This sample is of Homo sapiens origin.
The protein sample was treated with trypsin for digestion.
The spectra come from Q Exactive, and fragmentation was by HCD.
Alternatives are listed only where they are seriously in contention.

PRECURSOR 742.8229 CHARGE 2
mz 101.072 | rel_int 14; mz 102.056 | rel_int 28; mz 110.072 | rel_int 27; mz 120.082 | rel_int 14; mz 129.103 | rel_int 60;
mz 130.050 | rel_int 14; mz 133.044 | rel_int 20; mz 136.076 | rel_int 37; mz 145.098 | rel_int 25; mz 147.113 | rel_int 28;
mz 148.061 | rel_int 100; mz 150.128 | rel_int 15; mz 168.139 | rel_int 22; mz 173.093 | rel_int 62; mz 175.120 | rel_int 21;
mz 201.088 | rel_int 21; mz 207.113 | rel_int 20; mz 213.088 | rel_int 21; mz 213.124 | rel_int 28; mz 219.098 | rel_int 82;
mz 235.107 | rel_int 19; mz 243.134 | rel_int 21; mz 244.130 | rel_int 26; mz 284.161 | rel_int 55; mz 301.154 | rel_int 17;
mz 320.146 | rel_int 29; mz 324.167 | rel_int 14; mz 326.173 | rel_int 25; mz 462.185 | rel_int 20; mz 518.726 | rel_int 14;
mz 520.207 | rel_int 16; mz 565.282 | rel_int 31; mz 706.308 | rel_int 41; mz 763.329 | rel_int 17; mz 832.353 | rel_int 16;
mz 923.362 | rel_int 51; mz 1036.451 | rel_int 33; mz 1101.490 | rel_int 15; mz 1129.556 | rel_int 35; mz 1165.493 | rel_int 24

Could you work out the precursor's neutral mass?
The expression (m/z − 1.00728) × 2 evaluates to 1483.631 Da.

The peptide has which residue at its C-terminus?
Glutamate (E)

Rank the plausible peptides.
{"KM[+15.9949]EDSVGC[+57.0215]LETAE": 0.99}

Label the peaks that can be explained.
102.06 [imm. E], 130.05 [y1-18], 133.04 [imm. C(cam)], 148.06 [y1], 201.09 [y2-18], 219.10 [y2], 244.13 [internal-SVG], 320.15 [y3], 462.19 [b8(2+)], 518.73 [b9(2+)], 520.21 [b4], 706.31 [b6], 763.33 [b7], 923.36 [b8], 1036.45 [b9], 1101.49 [b10-64], 1165.49 [b10]

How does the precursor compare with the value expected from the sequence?
Theory gives m/z 742.8158; the error is then +9.5 ppm.

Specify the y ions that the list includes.
y1, y2 and y3.

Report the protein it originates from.
Myosin-9 (MYH9, P35579), residues 1372 to 1384.